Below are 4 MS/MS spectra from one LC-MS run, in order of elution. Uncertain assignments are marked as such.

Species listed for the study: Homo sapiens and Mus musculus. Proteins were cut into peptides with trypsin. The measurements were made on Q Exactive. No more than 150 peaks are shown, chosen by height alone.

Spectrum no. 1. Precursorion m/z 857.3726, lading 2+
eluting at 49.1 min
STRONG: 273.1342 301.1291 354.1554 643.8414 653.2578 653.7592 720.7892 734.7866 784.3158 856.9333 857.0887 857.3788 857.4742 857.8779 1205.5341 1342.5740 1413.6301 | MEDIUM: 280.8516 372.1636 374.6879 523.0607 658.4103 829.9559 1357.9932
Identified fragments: y11+ (1205.5341), y12+ (1342.5740), y13+ (1413.6301), b2+ (301.1291), b3+ (372.1636), b12++ (653.2578), b13++ (734.7866), b14++ (784.3158), b3-H2O+ (354.1554), a2+ (273.1342), precursor++ (857.3788), b12++ 13C (653.7592), precursor++ 13C (857.8779)
Proposed sequence: HYAHTDCPGHADYVK
Conf.: 80%
Alternative assignments: none found

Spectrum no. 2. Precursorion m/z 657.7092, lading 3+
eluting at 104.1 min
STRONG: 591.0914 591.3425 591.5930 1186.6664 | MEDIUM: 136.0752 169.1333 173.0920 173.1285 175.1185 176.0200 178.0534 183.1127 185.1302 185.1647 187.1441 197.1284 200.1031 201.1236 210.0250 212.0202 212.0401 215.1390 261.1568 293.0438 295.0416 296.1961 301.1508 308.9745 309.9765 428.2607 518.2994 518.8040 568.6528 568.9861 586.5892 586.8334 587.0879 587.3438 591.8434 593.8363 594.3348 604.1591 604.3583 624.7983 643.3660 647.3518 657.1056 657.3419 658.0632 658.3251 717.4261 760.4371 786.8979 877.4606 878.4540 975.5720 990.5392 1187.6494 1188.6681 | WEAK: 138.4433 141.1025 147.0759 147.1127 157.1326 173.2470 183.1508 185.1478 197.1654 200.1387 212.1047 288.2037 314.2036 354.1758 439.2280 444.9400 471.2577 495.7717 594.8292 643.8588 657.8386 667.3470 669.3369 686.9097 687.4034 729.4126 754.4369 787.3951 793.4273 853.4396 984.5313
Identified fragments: y1+ (147.1127), y2+ (261.1568), y7+ (717.4261), y8+ (877.4606), y8++ (439.2280), y9+ (990.5392), y9++ (495.7717), y11+ (1186.6664), y11++ (593.8363), y12++ (643.3660), y14++ (729.4126), y15++ (793.4273), b2+ (201.1236), b3+ (314.2036), b2-H2O+ (183.1127), b3-H2O+ (296.1961), a2+ (173.1285), int. AQT (301.1508), y11++ 13C (594.3348)
Proposed sequence: VTLAQTAVPVLC[+57.0215]GSALKNK via the M+1 peak
Conf.: 99%
Alternative assignments: none found

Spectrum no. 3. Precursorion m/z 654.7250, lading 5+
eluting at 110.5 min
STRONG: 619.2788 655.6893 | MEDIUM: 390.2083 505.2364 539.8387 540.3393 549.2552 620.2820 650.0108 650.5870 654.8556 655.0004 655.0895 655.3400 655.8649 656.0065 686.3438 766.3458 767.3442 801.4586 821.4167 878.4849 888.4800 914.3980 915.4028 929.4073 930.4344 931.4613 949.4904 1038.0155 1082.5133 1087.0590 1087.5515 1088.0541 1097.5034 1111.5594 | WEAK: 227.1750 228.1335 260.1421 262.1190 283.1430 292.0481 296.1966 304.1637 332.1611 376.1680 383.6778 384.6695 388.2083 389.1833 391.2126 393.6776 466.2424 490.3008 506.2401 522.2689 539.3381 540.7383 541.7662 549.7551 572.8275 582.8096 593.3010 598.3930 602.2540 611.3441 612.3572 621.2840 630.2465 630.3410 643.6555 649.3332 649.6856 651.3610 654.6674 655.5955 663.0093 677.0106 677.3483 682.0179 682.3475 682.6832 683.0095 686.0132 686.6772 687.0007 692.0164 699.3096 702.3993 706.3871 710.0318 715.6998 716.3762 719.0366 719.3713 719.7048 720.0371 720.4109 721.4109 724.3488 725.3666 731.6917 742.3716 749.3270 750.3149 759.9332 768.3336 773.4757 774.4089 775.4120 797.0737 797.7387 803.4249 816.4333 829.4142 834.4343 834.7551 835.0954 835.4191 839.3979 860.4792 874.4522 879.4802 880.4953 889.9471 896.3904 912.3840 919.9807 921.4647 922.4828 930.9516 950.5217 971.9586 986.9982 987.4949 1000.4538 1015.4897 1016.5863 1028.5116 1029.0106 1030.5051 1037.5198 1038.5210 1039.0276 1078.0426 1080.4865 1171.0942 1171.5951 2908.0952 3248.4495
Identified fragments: y3+ (390.2083), y4+ (505.2364), y5+ (619.2788), y6+ (766.3458), y6++ (383.6778), y7+ (929.4073), y8+ (1000.4538), y9+ (1097.5034), y9++ (549.2552), b2+ (260.1421), b3+ (389.1833), b17++ (930.4344), b18++ (986.9982), b19++ (1037.5198), b19+++ (692.0164), b20++ (1087.0590), b22++ (1171.0942), b23+++ (835.4191), y5-NH3+ (602.2540), y6-NH3+ (749.3270), y7-NH3+ (912.3840), y9-NH3+ (1080.4865), y9-NH3++ (540.7383), b19-H2O++ (1028.5116), b20-H2O++ (1078.0426), int. PAY (332.1611), y3+ 13C (391.2126), y4+ 13C (506.2401), y9++ 13C (549.7551), y5+ 13C (620.2820), y5+ 13C2 (621.2840), y6+ 13C (767.3442), b18++ 13C (987.4949), b19-H2O++ 13C (1029.0106), b19++ 13C (1038.0155), b19++ 13C2 (1038.5210), b19++ 13C3 (1039.0276), b20++ 13C (1087.5515), b20++ 13C2 (1088.0541), b22++ 13C (1171.5951)
Proposed sequence: MKETAEN[+0.9840]YLGHTAKNAVITVPAYFNDSQR
Conf.: 55%
Alternative assignments: MKETAENYLGHTAKN[+0.9840]AVITVPAYFNDSQR (30%)

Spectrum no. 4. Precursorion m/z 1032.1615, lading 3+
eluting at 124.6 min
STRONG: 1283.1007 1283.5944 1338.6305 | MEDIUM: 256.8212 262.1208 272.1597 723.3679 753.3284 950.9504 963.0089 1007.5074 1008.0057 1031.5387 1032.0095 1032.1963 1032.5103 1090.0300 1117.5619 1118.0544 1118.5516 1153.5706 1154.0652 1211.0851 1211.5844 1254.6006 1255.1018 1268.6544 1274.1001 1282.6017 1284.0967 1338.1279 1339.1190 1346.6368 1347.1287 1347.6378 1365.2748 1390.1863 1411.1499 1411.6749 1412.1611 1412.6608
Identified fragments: y6+ (723.3679), y11+ (1268.6544), y16++ (950.9504), y17++ (1007.5074), y23++ (1282.6017), y24++ (1346.6368), y25++ (1411.1499), b3+ (272.1597), y23-NH3++ (1274.1001), y24-NH3++ (1338.1279), y17++ 13C (1008.0057), y23++ 13C (1283.1007), y23++ 13C2 (1283.5944), y23++ 13C3 (1284.0967), y24-NH3++ 13C (1338.6305), y24++ 13C (1347.1287), y24++ 13C2 (1347.6378)
Proposed sequence: TGIEQGSDAGYLC[+57.0215]ESQKFGELVMTKESK via the M+2 peak
Conf.: 90%
Alternative assignments: none found